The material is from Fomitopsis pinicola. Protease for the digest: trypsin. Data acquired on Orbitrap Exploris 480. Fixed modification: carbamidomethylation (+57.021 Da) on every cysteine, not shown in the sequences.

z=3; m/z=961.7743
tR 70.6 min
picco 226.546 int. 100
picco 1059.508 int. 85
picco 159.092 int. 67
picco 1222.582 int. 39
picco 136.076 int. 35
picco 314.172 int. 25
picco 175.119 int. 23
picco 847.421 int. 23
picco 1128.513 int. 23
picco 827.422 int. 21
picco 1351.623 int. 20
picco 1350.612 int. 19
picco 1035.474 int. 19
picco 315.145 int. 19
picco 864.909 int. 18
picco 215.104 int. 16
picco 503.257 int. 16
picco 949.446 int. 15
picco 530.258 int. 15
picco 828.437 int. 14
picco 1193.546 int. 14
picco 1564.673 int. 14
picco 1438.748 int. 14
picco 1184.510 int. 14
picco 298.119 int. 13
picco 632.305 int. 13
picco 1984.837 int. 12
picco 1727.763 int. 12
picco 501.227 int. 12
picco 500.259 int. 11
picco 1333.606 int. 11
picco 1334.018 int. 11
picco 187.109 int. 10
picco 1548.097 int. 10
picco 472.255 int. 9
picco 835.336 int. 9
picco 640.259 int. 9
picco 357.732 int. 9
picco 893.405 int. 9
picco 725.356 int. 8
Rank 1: VDVWQADGDGIYDVQYPDSKEVNDR
ID confidence: very strong, 99%
PTMs: none
Elemental formula: C125H183N33O46
Residues the ladder does not order: V1-D2, A6-D7, G8-D9, G10-I11, Y12-D13, P17-D18, S19-K20, V22-D24
Ions assigned:
175.119 → y1
503.257 → y4
632.305 → y5
847.421 → y7
1059.508 → y9
530.258 → y9 2+
1222.582 → y10
1350.612 → y11
725.356 → y12 2+
1727.763 → y14
949.446 → y16 2+
1035.474 → y18 2+
1128.513 → y20 2+
215.104 → b2
314.172 → b3
500.259 → b4
1333.606 → y11-NH3
187.109 → a2
472.255 → a4
315.145 → int. WQ
136.076 → imm(Y)
159.092 → imm(W)
1351.623 → y11 13C